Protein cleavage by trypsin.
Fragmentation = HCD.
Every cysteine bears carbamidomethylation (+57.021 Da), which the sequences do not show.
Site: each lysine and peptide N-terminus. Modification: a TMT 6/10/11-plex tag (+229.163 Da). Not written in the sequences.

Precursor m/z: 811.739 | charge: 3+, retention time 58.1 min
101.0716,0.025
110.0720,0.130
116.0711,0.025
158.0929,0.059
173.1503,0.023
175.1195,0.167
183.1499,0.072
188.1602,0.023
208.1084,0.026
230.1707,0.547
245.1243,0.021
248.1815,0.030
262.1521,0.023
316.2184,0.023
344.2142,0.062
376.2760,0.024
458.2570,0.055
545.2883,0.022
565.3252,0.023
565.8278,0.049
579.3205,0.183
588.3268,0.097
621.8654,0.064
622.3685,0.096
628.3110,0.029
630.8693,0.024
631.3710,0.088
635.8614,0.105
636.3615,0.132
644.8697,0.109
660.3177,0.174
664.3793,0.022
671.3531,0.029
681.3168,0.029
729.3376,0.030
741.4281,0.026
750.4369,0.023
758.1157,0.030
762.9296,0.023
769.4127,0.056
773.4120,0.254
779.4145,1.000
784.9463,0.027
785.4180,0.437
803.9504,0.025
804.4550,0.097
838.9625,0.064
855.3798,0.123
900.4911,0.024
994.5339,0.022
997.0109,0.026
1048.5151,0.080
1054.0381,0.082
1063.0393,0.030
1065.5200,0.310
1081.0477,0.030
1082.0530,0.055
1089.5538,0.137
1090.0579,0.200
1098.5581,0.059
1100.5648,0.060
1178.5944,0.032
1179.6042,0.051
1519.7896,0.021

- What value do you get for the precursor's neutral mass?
  Using (m/z − 1.00728) × 3, the mass is 2432.195 Da.

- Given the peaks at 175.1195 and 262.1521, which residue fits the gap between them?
  The observed gap, 87.0326, agrees with the residue mass of serine (S), 87.0320.

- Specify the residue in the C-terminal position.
  R, arginine.

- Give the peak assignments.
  {"175.1195": "y(1) +R", "262.1521": "y(2) +S", "681.3168": "y(7)", "855.3798": "y(9) +SS", "1065.5200": "y(11) +PI", "1178.5944": "y(12) +L", "803.9504": "y(14)^2 +AK", "344.2142": "b(1) +N", "458.2570": "b(2) +N", "545.2883": "b(3) +S", "660.3177": "b(4) +D", "628.3110": "b(7)^2 +S[Phospho]AK", "158.0929": "y(1)-NH3", "245.1243": "y(2)-NH3", "729.3376": "b(5)-H3PO4", "579.3205": "b(7)-H3PO4^2", "635.8614": "b(8)-H3PO4^2", "316.2184": "a(1)", "230.1707": "intact tag", "636.3615": "b(8)-H3PO4^2 13C"}

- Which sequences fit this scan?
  {"NNSDS[Phospho]AKLPISSGSTSSSR": 0.99}

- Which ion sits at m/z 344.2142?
  Peak at m/z 344.2142, assigned b(1): the first residue (N), charge 1+.

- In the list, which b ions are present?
  b1, b2, b3, b4 and b7.

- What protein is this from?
  Adhesion G-protein coupled receptor G1 (Adgrg1, Q8K209), residues 668 to 686.

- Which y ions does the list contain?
  y1, y2, y7, y9, y11, y12 and y14.